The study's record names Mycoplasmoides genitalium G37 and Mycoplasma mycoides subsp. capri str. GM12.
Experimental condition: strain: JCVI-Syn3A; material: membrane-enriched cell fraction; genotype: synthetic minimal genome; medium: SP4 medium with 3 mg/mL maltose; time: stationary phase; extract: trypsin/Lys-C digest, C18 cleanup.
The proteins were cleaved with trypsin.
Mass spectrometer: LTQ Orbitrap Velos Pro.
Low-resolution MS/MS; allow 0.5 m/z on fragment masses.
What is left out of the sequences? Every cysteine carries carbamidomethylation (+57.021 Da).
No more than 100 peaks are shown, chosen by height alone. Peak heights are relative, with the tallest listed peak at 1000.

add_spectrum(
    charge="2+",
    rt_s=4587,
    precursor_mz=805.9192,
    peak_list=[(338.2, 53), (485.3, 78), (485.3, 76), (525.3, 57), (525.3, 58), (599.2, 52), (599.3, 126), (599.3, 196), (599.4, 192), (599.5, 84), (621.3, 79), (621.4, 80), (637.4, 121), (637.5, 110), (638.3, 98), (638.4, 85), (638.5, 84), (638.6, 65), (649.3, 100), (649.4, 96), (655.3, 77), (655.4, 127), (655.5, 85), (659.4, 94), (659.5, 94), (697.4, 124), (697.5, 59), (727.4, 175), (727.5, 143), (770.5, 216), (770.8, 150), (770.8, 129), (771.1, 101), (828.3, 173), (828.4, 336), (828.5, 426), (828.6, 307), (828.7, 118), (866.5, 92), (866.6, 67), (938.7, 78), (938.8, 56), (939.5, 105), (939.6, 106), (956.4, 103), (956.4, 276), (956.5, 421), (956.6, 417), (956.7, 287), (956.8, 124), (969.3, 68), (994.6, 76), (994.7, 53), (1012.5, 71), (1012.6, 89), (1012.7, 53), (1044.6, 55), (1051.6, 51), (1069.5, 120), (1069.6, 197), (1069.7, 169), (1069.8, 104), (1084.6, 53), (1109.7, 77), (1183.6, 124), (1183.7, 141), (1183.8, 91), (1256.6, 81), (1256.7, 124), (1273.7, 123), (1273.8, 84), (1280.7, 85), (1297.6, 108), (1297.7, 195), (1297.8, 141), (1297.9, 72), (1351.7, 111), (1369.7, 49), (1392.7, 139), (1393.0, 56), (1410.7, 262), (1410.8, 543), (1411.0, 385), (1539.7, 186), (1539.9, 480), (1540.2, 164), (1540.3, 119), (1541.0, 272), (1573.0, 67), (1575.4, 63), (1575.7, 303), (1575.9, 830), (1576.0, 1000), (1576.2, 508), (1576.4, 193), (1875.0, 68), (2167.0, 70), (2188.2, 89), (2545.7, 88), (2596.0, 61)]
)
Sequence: SIINNLQTQNFYR
Certainty: near certain, 99%
Alternatives: none
Mods: none; Elemental formula: C71H111N21O22; Matched intensity: 25%; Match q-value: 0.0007; Protein match: Peptidyl-tRNA hydrolase (pth, Q6MS28); Protein positions: 116-128; Precursor neutral mass: 1609.824 Da; Order not fixed by the main ion series: S1-I2, Y12-R13
Matched peaks: y2 338.2, y3 485.3, b5-NH3 525.3, y4 599.3, b6-H2O 637.4, y10++ 649.3, b6 655.4, y5 727.4, y6 828.5, b8-H2O 866.5, y7-H2O 938.7, y7-NH3 939.6, y7 956.5, b9-H2O 994.6, b9 1012.6, y8-H2O 1051.6, y8 1069.6, b10-NH3 1109.7, y9 1183.7, b11-NH3 1256.7, b11 1273.7, y10-NH3 1280.7, y10 1297.7, y11-H2O 1392.7, y11 1410.8